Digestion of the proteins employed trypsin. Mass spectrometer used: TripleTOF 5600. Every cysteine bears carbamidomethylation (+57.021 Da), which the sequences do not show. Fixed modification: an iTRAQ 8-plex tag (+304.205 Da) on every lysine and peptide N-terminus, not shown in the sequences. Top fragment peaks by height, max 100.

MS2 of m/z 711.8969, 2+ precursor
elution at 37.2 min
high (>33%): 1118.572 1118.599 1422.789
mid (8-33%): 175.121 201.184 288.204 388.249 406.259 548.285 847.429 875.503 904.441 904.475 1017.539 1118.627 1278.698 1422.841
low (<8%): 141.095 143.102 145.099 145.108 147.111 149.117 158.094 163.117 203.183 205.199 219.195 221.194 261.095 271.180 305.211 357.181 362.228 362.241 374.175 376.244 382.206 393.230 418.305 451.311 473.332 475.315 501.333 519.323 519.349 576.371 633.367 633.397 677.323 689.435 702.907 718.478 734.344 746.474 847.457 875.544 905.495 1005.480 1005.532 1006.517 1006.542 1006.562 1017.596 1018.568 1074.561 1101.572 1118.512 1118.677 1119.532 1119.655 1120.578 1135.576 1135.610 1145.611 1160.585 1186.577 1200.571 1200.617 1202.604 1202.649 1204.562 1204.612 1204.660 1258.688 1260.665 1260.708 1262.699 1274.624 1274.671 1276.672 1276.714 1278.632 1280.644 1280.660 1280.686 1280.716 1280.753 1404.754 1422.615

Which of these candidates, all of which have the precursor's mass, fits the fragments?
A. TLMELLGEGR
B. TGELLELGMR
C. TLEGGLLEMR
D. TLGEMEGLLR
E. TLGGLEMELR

Pick E, TLGGLEMELR. Matched b and y ion counts: 5 for A, 3 for B, 7 for C, 9 for D and 15 for E.

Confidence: 0.99
Peak assignments: 175.121 y(1); 288.204 y(2); 548.285 y(4); 677.323 y(5); 847.429 y(7); 904.441 y(8); 1017.539 y(9); 406.259 b(1); 519.349 b(2); 576.371 b(3); 633.397 b(4); 746.474 b(5); 875.503 b(6); 1006.562 b(7); 1135.610 b(8); 158.094 y(1)-NH3; 271.180 y(2)-NH3; 501.333 b(2)-H2O; 718.478 a(5); 702.907 precursor-H2O(2+); 1422.789 precursor; 374.175 internal LEM; 305.211 whole tag